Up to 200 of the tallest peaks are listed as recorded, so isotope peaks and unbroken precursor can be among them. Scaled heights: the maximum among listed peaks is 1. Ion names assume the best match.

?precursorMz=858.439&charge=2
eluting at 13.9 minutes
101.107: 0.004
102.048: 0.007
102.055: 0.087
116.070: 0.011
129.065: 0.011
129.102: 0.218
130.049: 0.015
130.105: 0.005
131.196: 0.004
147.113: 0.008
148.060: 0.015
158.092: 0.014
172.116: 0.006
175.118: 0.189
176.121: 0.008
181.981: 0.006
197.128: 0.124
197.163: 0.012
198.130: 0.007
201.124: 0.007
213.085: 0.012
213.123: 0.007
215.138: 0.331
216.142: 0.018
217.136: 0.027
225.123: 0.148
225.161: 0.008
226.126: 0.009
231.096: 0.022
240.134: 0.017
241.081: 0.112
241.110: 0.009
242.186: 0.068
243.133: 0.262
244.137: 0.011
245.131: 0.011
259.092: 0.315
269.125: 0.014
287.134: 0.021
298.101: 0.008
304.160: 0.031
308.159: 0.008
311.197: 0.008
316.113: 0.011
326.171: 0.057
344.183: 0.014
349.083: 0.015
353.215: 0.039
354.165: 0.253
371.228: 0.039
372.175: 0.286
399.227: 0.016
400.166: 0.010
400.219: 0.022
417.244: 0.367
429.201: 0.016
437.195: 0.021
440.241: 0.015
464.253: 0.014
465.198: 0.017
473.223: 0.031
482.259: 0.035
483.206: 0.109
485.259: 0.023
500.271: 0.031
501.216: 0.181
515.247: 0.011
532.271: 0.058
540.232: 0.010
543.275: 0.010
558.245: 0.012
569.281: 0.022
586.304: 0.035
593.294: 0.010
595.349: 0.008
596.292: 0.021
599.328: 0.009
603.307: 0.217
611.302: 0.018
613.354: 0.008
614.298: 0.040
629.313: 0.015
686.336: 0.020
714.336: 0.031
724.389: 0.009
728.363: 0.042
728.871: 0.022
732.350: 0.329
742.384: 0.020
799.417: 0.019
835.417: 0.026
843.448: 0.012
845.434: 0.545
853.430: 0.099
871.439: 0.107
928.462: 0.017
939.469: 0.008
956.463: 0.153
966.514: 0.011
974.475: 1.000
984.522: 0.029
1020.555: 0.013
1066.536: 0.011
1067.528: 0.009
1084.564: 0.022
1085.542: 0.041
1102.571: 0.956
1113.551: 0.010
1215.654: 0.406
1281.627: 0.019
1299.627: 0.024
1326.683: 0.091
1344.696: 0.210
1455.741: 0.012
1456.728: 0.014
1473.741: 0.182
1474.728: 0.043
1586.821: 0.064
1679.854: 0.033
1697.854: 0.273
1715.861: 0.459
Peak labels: y8 at 974.48, y9 at 1102.57, y7 at 845.43, prec at 1715.86, y10 at 1215.65, y3 at 417.24, a2 at 215.14, y6 at 732.35, int. EE at 259.09, b3 at 372.18, b2 at 243.13, b3-18 at 354.17, y5 at 603.31, y11 at 1344.70, y1 at 175.12, y12 at 1473.74, b4 at 501.22, y8-18 at 956.46, b2-18 at 225.12, int. EE-18 at 241.08, b4-18 at 483.21, b7 at 871.44, b7-18 at 853.43, y11-18 at 1326.68, a1 at 102.06, int. LK at 242.19, y13 at 1586.82, y4 at 532.27, y12-18^2 at 728.36, y9-17 at 1085.54, b5 at 614.30, int. ELK at 371.23, int. ELK-18 at 353.22, a5 at 586.30, y2 at 304.16, a4 at 473.22, y6-18 at 714.34, int. EELK at 500.27, b8 at 984.52, b11 at 1299.63, int. LEEL at 485.26, int. EE-28 at 231.10, y9-18 at 1084.56, y12-18^2 iso1 at 728.87, y3-17 at 400.22, y2-17 at 287.13, b5-18 at 596.29, b11-18 at 1281.63, a2 iso1 at 216.14, y1-17 at 158.09, a3 at 344.18, a7 at 843.45, y12-18 at 1455.74, b2 iso1 at 244.14, y4-17 at 515.25, b8-18 at 966.51, int. EAD at 316.11, y9-17^2 at 543.28, b6-18 at 724.39, b2-18 iso1 at 226.13, y10-18^2 at 599.33, y1 iso1 at 176.12, int. EAD-18 at 298.10, imm K at 101.11
Candidate: ELEELKEIEADLER, confident, 99%
PTMs: none | Elemental formula: C73H122N18O29 | Intensity explained: 86% | Cleavages seen: 13 of 13 | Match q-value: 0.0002 | Neutral mass: 1714.863 Da

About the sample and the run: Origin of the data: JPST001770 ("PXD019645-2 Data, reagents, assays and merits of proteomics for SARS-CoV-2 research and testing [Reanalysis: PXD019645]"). The digesting enzyme was trypsin. The peptides were measured on Orbitrap Fusion Lumos.